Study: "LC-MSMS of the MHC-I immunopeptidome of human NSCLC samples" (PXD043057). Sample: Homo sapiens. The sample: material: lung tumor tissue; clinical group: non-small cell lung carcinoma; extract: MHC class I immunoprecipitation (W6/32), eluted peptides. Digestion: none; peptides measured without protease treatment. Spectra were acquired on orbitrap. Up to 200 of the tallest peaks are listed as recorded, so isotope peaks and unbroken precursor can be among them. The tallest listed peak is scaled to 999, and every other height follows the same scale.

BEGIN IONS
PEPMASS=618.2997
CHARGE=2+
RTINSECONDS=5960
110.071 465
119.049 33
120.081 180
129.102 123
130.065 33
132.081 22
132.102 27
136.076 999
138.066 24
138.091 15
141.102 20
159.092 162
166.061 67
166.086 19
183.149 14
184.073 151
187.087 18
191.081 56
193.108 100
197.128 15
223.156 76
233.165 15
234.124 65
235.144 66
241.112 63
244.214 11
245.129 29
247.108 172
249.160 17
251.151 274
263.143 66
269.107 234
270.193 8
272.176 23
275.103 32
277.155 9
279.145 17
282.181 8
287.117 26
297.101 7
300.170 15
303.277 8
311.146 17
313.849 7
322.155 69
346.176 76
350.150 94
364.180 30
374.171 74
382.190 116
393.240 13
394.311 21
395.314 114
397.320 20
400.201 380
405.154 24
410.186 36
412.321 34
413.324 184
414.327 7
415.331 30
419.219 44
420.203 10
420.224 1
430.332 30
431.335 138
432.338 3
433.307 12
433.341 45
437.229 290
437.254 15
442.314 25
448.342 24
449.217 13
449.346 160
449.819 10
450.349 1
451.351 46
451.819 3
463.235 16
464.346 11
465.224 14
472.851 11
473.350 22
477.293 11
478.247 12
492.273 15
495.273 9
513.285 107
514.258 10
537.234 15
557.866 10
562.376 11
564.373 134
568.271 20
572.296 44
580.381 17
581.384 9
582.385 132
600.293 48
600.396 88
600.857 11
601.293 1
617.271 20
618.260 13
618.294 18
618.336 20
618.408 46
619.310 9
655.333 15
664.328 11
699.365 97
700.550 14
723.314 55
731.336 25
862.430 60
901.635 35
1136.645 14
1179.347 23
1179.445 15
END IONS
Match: (pyro)-QYVYWLHML - secure
Mods: cyclisation to pyroglutamate on the N-terminus; Chemical formula: C62H82N12O13S; Intensity explained: 45%; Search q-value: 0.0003; Protein: Protein lifeguard 3 (TMBIM1, Q969X1); Position in protein: 244-252
Annotated peaks:
y(1): 132.102
y(2): 263.143
y(3): 400.201
y(4): 513.285
y(5): 699.365
y(6): 862.430
b(2): 275.103
b(3): 374.171
b(4): 537.234
b(5): 723.314
y(3)-H2O: 382.190
y(4)-H2O: 495.273
a(2): 247.108
a(3): 346.176
int. WLH: 437.229
int. VYW: 449.217
int. YWL: 463.235
int. WLHM: 568.271
int. YWLH: 600.293
immonium H: 110.071
immonium Y: 136.076
immonium W: 159.092
int. YWLH 13C: 601.293